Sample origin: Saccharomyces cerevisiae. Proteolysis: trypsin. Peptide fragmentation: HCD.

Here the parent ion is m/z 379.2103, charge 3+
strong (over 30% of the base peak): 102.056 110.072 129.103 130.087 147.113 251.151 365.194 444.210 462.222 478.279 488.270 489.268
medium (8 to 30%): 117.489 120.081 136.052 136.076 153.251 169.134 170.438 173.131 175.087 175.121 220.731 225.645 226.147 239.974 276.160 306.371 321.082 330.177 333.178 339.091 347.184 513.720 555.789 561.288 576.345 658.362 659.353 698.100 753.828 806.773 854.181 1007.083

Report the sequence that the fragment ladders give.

The precursor's neutral mass is 1134.609 Da, given m/z 379.2103 and charge 3+.

y ladder as read from the C-terminus, with water plus a proton (19.018) as the base:
y1 147.113: +128.095 = K
y2 276.160: +129.047 = E
y3 333.178: +57.018 = G
y4 462.222: +129.044 = E
y5 561.288: +99.066 = V
Remaining mass between the last y ion and MH+: 574.33 = a gap, not read here

The b ions, taken from the N-terminus, build up from a proton (1.007):
b2 251.151: +250.144 = possibly H + L/I (order not shown)
b3 365.194: +114.043 = N
b4 478.279: +113.085 = L/I

From b 478.279, y 561.288 and the neutral mass: 97.06 = P

So far the sequence reads [250.144 Da]NLPVEGEK, with masses in place of the unread parts. Read L as L or I.

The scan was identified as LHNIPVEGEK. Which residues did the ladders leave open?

250.144 = LH (calculated 250.143)
The whole peptide comes to 1134.603 Da, against 1134.609 measured.

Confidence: almost certain
Fragment matches: 102.056 = imm(E), 110.072 = imm(H), 129.103 = y1-H2O, 130.087 = y1-NH3, 147.113 = y1, 251.151 = b2, 276.160 = y2, 333.178 = y3, 347.184 = b3-H2O, 365.194 = b3, 444.210 = y4-H2O, 462.222 = y4, 478.279 = b4, 561.288 = y5